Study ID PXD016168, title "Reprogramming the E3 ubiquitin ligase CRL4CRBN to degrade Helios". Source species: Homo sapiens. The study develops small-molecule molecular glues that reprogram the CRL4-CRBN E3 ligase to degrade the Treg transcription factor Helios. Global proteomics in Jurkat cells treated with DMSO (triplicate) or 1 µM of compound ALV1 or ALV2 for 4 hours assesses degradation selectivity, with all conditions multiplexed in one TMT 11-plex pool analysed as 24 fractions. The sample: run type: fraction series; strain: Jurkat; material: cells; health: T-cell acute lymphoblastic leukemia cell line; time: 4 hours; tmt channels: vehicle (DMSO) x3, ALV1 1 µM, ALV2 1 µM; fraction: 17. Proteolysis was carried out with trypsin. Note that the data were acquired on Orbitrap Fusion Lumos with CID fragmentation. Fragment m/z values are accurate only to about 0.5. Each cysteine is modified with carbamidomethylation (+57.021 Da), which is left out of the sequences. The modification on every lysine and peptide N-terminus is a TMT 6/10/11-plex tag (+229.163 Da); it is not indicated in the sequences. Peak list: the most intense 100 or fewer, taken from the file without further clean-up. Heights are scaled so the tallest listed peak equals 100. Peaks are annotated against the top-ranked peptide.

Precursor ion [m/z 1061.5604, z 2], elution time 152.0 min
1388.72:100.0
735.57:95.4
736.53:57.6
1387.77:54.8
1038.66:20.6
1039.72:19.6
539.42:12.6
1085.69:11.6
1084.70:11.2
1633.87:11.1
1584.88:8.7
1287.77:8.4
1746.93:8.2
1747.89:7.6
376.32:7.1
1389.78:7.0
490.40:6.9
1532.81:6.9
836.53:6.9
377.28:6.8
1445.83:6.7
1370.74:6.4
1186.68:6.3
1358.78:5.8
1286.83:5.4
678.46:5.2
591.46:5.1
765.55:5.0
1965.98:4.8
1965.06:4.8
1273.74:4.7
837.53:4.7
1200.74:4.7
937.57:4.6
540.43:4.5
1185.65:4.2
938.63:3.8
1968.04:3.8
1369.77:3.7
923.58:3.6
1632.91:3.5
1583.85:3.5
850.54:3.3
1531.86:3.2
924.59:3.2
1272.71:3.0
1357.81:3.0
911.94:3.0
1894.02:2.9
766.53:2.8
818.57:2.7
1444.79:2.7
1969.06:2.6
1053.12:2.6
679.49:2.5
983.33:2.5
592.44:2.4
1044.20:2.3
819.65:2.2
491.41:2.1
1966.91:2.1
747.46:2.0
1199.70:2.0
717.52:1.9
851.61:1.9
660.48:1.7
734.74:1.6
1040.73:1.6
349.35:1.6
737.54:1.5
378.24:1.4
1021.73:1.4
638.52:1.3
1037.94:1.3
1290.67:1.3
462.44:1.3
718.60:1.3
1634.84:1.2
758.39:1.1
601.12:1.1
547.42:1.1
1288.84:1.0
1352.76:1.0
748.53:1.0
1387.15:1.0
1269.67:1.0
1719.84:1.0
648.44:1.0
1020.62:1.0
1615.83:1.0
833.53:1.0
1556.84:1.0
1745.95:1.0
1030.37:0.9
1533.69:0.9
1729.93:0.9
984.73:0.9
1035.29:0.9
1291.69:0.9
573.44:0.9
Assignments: 376.32 is y1 +K | 539.42 is y2 +Y | 638.52 is y3 +V | 735.57 is y4 +P | 850.54 is y5 +D | 937.57 is y6 +S | 1084.70 is y7 +F | 1199.70 is y8 +D | 1286.83 is y9 +S | 1357.81 is y10 +A | 1444.79 is y11 +S | 1531.86 is y12 +S | 1632.91 is y13 +T | 377.28 is b1 +F | 490.40 is b2 +I | 591.46 is b3 +T | 678.46 is b4 +S | 765.55 is b5 +S | 836.53 is b6 +A | 923.58 is b7 +S | 1038.66 is b8 +D | 1185.65 is b9 +F | 1272.71 is b10 +S | 1387.77 is b11 +D | 1583.85 is b13 +PV | 1746.93 is b14 +Y | 747.46 is b5-H2O | 818.57 is b6-H2O | 1020.62 is b8-H2O | 1369.77 is b11-H2O | 1370.74 is b11-NH3 | 378.24 is b1+i | 491.41 is b2+i | 540.43 is y2+i | 592.44 is b3+i | 736.53 is y4+i | 748.53 is b5-H2O+i | 837.53 is b6+i | 851.61 is y5+i | 1747.89 is b14+i
Rank 1: FITSSASDFSDPVYK
Reliability: 0.99
PTMs: only the fixed ones; Elemental formula: C92[13C]8H150N18[15N]2O30; Error: +1.3 ppm; Share of listed intensity explained: 58%; Bonds covered: 14 of 14; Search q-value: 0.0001; From protein: 3'-5' exoribonuclease 1 (ERI1, Q8IV48); Neutral mass: 2121.106 Da